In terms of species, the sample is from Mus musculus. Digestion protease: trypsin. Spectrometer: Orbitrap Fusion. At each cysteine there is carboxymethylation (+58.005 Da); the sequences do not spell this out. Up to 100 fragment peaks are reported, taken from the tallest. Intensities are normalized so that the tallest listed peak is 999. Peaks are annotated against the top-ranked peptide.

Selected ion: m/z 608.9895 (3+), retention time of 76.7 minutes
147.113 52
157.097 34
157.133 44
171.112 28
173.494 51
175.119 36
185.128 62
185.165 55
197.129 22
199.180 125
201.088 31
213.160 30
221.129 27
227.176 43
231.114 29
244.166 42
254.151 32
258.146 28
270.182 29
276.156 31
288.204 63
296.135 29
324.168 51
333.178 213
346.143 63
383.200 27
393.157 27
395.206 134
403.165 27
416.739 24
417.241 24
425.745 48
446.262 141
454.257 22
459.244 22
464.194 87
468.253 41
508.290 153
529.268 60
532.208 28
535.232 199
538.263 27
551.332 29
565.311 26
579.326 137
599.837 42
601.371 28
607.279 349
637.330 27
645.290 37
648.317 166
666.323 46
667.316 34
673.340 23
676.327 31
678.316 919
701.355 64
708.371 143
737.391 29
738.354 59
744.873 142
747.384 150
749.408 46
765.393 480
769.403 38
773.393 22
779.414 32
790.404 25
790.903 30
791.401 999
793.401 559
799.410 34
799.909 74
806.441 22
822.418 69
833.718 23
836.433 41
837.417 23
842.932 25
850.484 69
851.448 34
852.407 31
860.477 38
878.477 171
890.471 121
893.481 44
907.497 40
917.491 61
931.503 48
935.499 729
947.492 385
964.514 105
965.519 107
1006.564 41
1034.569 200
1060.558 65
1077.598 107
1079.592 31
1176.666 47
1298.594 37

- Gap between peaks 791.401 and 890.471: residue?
  Gap 99.070: valine (V), residue mass 99.068.

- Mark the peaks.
  147.113,y1 +K
276.156,y2 +E
333.178,y3 +G
446.262,y4 +I
607.279,y5 +C
678.316,y6 +A
791.401,y7 +I
890.471,y8 +V
947.492,y9 +G
324.168,b3 +VSH
395.206,b4 +A
508.290,b5 +L
579.326,b6 +A
708.371,b7 +E
765.393,b8 +G
383.200,b8 2+
878.477,b9 +L
935.499,b10 +G
468.253,b10 2+
1034.569,b11 +V
258.146,y2-H2O
773.393,y7-H2O
747.384,b8-H2O
917.491,b10-H2O
459.244,b10-H2O 2+
551.332,a6
850.484,a9
157.097,GV internal
157.133,AL-CO internal
171.112,GL internal
185.128,AL internal
185.165,VI-CO internal
201.088,AE internal
213.160,VI internal
270.182,LGV internal
296.135,SHA internal
346.143,IAC internal
403.165,ACIG internal

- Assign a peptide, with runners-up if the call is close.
  VSHALAEGLGVIACIGEK [near certain]

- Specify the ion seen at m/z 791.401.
  m/z 791.401 is labelled y7, which refers to the last 7 residues (IACIGEK), charge 1+.

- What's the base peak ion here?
  The m/z 791.401 peak is y7, meaning the last 7 residues (IACIGEK), charge 1+.

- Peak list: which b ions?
  b3, b4, b5, b6, b7, b8, b9, b10 and b11.